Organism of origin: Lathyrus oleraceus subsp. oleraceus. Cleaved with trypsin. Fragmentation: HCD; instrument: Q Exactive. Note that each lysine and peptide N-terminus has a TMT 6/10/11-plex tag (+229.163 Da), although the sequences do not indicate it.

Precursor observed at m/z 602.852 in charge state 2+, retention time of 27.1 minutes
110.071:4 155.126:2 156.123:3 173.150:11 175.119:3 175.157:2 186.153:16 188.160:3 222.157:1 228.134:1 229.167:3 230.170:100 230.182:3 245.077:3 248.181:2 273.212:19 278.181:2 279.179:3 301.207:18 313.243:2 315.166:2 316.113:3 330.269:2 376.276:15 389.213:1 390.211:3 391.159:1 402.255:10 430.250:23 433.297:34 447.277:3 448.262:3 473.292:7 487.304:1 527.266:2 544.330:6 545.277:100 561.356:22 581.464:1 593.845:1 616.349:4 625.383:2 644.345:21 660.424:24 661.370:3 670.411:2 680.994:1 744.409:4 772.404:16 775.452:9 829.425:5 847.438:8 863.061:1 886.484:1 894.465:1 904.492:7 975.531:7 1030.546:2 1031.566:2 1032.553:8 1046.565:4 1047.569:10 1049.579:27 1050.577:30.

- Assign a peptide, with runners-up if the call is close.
  AEDVQGK (confidence 99%)

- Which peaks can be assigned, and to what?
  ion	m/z
y1	376.276
y2	433.297
y3	561.356
y4	660.424
y5	775.452
y6	904.492
b1	301.207
b2	430.250
b3	545.277
b4	644.345
b5	772.404
b6	829.425
y3-NH3	544.330
y6-H2O	886.484
b3-H2O	527.266
a1	273.212
a2	402.255
a4	616.349
a5	744.409
precursor-H2O^2	593.845
int VQ	228.134
int ED	245.077
cleaved tag	230.170